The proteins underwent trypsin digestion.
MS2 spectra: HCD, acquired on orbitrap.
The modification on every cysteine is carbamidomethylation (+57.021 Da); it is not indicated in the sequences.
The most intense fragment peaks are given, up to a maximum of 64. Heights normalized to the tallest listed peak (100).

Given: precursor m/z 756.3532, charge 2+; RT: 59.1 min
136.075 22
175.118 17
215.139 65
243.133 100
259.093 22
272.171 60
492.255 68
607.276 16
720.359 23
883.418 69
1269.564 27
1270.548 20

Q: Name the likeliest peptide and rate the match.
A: IEEEQYLDGYPR (0.99)

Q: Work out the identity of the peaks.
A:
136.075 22 Y immonium
175.118 17 y1
215.139 65 a2
243.133 100 b2
259.093 22 internal EE
272.171 60 y2
492.255 68 y4
607.276 16 y5
720.359 23 y6
883.418 69 y7
1269.564 27 y10
1270.548 20 none

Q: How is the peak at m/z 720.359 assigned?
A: m/z 720.359: y6, the last 6 residues (LDGYPR), charge 1+.

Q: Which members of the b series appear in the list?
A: b2.